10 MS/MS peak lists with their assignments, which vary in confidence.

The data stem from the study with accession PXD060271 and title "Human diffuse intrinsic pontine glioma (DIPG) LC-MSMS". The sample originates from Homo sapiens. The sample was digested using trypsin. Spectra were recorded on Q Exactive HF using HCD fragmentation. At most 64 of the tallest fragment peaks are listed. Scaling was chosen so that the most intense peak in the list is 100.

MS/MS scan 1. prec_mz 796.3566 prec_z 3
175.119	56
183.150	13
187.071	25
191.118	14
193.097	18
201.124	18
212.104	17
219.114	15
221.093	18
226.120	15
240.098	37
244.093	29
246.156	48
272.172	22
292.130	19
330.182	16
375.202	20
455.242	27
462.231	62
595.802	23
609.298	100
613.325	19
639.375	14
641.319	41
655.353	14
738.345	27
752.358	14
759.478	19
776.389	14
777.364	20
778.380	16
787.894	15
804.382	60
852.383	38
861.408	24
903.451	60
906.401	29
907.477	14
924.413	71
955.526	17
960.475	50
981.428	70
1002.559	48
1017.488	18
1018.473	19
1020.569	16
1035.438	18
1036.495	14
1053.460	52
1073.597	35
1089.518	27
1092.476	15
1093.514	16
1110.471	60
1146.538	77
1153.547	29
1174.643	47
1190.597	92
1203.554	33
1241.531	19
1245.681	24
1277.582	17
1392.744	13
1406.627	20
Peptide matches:
1. AFVHWYVGEGMEEGE(+57.02)FSEAR	about even, 60%
Peak labels: y(1) 175.119; internal GE 187.071; a(2) 191.118; b(2) 219.114; internal GE(+57.02) 244.093; y(2) 246.156; y(3) 375.202; b(4) 455.242; y(4) 462.231; y(5) 609.298; a(5) 613.325; b(5) 641.319; a(6) 776.389; b(6) 804.382; y(7) 852.383; b(7) 903.451; b(8) 960.475; y(8) 981.428; y(17)++ 1035.438; b(9) 1089.518; y(9) 1110.471; b(10) 1146.538; b(11) 1277.582; b(12) 1406.627

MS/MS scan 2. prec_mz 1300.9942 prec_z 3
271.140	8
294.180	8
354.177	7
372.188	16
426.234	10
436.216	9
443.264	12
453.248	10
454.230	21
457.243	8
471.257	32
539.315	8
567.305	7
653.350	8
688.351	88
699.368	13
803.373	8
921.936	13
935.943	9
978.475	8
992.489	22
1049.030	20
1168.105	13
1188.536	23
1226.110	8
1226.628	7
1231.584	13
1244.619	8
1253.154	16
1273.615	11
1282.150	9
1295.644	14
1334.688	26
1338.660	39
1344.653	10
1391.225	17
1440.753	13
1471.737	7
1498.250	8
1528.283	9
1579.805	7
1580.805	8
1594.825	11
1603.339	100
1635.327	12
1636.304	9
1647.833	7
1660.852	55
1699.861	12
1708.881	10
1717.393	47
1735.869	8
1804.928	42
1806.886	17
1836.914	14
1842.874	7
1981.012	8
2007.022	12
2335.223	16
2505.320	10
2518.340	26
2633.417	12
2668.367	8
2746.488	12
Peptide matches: no peptide assigned

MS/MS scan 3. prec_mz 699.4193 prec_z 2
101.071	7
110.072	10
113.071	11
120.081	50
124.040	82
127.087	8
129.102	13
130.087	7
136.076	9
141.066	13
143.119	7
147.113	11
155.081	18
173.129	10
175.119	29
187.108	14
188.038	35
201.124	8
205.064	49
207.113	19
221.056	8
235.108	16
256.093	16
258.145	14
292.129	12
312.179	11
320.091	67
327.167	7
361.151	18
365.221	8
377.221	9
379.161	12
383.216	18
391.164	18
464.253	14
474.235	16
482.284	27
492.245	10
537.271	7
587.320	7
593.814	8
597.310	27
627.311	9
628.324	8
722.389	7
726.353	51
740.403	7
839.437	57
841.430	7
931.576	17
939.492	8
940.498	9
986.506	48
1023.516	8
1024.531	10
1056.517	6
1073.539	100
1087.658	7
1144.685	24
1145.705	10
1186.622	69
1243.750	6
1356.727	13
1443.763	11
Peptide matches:
1. GPVGGVFNLAVVLR	more likely than not, 70%
Peak labels: immonium F 120.081; a(2) 127.087; b(2) 155.081; y(1) 175.119; y(8) 931.576; y(10) 1087.658; y(11) 1144.685; y(12) 1243.750

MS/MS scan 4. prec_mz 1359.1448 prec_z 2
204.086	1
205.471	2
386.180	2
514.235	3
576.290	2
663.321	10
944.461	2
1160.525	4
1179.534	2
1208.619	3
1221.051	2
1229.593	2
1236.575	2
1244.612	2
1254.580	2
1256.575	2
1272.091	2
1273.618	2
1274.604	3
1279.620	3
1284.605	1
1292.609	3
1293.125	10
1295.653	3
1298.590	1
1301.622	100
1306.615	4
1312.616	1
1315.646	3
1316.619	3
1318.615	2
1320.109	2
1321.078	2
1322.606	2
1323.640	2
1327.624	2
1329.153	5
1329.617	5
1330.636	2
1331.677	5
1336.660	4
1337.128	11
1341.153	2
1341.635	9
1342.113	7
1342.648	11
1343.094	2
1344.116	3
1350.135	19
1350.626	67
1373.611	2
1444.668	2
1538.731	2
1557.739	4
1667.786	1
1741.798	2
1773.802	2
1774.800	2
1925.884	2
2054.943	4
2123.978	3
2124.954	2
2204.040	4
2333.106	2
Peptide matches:
1. N(+0.98)NRQPYAVSELAGHQTSAESWGTGR	more likely than not, 65%
2. NN(+0.98)RQPYAVSELAGHQTSAESWGTGR	less likely, 30%
Positional isomers that this scan does not fully resolve.
Organism: Homo sapiens
Peak labels (best match): b(3) 386.180; b(4) 514.235; y(5) 576.290; y(6) 663.321; b(8) 944.461; b(10) 1160.525; y(11) 1179.534; y(23)++ 1244.612; b(11)-NH3 1256.575; b(24)++ 1272.091; b(11) 1273.618; y(24)-H2O++ 1292.609; y(24)-NH3++ 1293.125; y(12)-H2O 1298.590; y(24)++ 1301.622; y(12) 1316.619; b(12)-NH3 1327.624; precursor-H2O++ 1350.135; precursor-NH3++ 1350.626; y(13) 1373.611; y(14) 1444.668; b(14) 1538.731; y(15) 1557.739; y(17) 1773.802; y(17) M+1 1774.800; b(18) 1925.884; b(19) 2054.943; b(20)-H2O 2123.978; b(20)-NH3 2124.954; y(21) 2204.040

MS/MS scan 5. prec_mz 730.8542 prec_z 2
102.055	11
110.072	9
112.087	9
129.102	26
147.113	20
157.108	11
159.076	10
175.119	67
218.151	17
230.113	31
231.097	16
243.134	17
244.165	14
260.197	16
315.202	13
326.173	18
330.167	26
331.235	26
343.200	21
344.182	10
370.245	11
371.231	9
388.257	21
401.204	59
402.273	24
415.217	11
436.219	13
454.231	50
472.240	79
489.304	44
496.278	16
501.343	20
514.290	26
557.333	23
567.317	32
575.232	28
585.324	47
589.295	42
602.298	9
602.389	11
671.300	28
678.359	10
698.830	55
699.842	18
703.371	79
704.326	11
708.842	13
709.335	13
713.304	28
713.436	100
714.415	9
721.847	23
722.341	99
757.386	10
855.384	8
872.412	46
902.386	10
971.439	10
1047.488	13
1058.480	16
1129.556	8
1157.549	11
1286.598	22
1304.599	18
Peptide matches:
1. RAGELTEDE(+57.02)VER	more likely than not, 75%
Peak labels: immonium E 102.055; immonium R-NH3 112.087; y(1)-H2O 157.108; y(1) 175.119; internal ELT-H2O 326.173; internal ELT 344.182; internal GELT 401.204; y(4) 589.295; y(5) 704.326; precursor-H2O++ 721.847; precursor-NH3++ 722.341; b(7) 757.386; b(8)-NH3 855.384; b(8) 872.412; y(8) 1047.488; b(9) 1058.480; a(10) 1129.556; b(10) 1157.549; b(11) 1286.598; y(11) 1304.599

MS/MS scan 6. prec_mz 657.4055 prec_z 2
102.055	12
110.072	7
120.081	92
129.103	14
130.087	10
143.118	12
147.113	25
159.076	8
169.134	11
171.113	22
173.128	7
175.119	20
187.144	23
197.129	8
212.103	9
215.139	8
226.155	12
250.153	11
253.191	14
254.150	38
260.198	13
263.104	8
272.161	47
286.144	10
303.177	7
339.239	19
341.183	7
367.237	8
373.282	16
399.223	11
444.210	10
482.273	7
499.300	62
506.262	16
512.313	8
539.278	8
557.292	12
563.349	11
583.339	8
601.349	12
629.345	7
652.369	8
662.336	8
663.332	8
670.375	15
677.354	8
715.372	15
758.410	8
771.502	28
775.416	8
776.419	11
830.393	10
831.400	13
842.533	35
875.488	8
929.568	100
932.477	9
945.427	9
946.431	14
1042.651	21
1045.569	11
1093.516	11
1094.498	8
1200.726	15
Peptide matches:
1. LGTLSALD(+57.02)ILIK	more likely than not, 70%
Peak labels: y(1)-H2O 129.103; y(1)-NH3 130.087; a(2) 143.118; y(1) 147.113; b(2) 171.113; b(3)-H2O 254.150; y(2) 260.198; b(3) 272.161; b(4)-H2O 367.237; y(3) 373.282; internal LD(+57.02)I 399.223; internal SALD(+57.02) 444.210; y(10)-H2O++ 563.349; y(6) 771.502; y(7) 842.533; y(8) 929.568; y(9) 1042.651; y(11) 1200.726

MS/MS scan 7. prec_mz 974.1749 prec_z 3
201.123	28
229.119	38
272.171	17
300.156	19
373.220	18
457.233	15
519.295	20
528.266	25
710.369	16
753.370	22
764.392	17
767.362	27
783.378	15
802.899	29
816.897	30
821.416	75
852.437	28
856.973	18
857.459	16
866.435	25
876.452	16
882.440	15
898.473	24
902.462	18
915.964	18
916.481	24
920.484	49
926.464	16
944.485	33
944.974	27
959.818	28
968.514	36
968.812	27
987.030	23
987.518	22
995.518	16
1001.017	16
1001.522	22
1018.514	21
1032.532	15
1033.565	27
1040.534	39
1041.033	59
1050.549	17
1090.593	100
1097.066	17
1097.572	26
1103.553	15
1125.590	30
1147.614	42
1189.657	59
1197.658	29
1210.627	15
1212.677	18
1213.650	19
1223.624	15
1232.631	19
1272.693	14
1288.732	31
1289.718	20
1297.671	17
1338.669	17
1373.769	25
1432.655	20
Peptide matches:
1. EVVEAVTIVETPPMVVVGIVGYVETPR and a potassium ion in place of a proton (+37.956 Da), position not fixed by the fragments	highly likely, 90%
Organism: Homo sapiens
Peak labels: a(2) 201.123; b(2) 229.119; y(2) 272.171; internal VEA 300.156; y(3) 373.220; b(4) 457.233; b(5) 528.266; b(7)-H2O 710.369; y(6) 764.392; y(7) 821.416; y(16)++ 856.973; y(8)-H2O 902.462; y(8) 920.484; precursor-NH3+++ 968.514; y(9) 1033.565; y(19)++ 1040.534; y(19)++ M+1 1041.033; y(10) 1090.593; y(20)++ 1097.066; y(20)++ M+1 1097.572; y(21)++ 1147.614; y(11) 1189.657; y(12) 1288.732

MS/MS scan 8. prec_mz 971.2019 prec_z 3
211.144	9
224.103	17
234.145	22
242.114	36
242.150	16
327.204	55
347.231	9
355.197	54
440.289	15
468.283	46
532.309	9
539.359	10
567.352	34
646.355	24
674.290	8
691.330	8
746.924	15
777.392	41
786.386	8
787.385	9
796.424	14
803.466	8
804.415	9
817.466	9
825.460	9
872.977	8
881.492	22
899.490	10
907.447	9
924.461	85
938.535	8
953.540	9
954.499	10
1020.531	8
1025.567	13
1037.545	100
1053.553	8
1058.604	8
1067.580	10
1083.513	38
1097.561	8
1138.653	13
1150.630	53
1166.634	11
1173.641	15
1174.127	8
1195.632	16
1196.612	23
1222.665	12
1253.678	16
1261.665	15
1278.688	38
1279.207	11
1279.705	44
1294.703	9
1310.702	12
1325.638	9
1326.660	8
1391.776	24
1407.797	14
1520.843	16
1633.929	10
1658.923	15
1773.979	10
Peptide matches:
1. PSGILVNDTKLDGPILQILFMNNAISK	almost certain, 99%
Share of listed intensity explained: 75%
Cleavages seen: 20 of 26
Organism: Homo sapiens
Peak labels: internal PI 211.144; b(3)-H2O 224.103; y(2) 234.145; b(3) 242.114; internal LQ 242.150; a(4) 327.204; y(3) 347.231; b(4) 355.197; a(5) 440.289; b(5) 468.283; y(5) 532.309; a(6) 539.359; b(6) 567.352; y(6) 646.355; y(7) 777.392; b(8) 796.424; b(16)++ 817.466; b(17)-NH3++ 872.977; b(17)++ 881.492; y(8)-NH3 907.447; y(8) 924.461; y(9)-NH3 1020.531; b(10) 1025.567; y(9) 1037.545; y(19)++ 1058.604; b(11) 1138.653; y(10) 1150.630; y(22)++ 1222.665; b(12) 1253.678; y(11)-NH3 1261.665; y(11) 1278.688; y(23)++ 1279.207; b(13) 1310.702; y(12) 1391.776; y(26)++ 1407.797; b(15) 1520.843; b(16) 1633.929; y(15) 1658.923; y(16) 1773.979

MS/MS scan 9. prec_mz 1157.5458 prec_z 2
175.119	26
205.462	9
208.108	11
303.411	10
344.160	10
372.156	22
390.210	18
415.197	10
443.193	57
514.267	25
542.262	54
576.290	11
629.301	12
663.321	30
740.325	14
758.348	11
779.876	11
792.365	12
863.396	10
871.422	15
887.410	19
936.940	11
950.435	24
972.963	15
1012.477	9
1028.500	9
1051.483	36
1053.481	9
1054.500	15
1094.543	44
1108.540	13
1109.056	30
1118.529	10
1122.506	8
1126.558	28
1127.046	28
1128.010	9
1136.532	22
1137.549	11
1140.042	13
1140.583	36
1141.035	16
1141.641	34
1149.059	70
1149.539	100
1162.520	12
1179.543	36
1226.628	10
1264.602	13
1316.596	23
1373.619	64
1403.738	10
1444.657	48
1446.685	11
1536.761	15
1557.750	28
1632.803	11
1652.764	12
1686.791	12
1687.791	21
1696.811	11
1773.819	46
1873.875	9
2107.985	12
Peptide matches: unidentified

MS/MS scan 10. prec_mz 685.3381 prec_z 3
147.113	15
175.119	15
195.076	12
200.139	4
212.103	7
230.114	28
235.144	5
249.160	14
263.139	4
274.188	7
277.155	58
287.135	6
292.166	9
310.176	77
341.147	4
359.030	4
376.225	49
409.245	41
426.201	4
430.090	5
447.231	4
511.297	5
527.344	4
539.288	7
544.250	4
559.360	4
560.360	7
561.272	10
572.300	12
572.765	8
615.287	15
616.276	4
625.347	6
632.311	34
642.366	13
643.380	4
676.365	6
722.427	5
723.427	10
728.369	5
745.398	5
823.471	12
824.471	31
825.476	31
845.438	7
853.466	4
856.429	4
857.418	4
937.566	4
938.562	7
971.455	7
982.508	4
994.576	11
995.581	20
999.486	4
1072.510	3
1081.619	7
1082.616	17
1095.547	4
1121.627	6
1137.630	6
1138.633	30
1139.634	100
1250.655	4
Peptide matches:
1. KVWLDPNETN(-17.03)EIANANSR	more likely than not, 70%
Peak labels: y(1) 175.119; y(4) 447.231; b(4) 527.344; y(5)-NH3 544.250; y(5) 561.272; y(6)-NH3 615.287; y(6) 632.311; b(5) 642.366; y(7)-NH3 728.369; y(7) 745.398; b(7) 853.466; y(8)-H2O 856.429; y(8)-NH3 857.418; y(9) 971.455; b(8) 982.508; y(10) 1072.510